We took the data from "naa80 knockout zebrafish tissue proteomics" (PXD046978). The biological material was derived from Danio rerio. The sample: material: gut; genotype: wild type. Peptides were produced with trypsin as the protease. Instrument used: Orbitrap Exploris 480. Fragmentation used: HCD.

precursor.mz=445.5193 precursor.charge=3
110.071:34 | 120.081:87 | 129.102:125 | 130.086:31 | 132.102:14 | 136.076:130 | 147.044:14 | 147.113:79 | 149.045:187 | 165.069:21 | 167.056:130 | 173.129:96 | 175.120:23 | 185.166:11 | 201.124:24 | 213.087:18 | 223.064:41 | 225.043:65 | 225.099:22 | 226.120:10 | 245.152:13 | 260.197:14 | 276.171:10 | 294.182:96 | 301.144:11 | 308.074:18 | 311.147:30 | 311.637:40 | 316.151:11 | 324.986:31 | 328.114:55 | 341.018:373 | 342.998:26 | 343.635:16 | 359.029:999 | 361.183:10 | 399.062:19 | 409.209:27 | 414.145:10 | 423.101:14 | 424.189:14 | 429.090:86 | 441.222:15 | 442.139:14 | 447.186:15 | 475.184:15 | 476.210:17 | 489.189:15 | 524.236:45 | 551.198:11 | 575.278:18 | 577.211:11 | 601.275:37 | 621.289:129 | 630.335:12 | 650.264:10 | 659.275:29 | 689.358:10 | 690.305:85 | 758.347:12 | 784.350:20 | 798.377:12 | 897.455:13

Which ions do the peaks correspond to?
120.081,imm(F)
129.102,y1-H2O
130.086,y1-NH3
136.076,imm(Y)
147.113,y1
276.171,y2-H2O
294.182,y2
308.074,b2
311.147,y5 2+
409.209,y3
423.101,b3
424.189,precursor-CH4SO 3+
524.236,y4
551.198,b4
621.289,y5
650.264,b5-CH4SO
784.350,y6

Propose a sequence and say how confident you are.
M[Oxidation]C[Carbamidomethyl]DKYPDDFK
Match confidence: high, 99%
Other possibilities: none found

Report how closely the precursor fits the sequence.
Compared with the calculated m/z (445.5179), the error amounts to +3.1 ppm.

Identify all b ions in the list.
b2, b3 and b4.

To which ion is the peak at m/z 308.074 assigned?
That peak, m/z 308.074, is b2: the first 2 residues (MC), charge 1+.

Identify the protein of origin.
Dipeptidase (dpep1, F1QFU9), residues 111 to 120.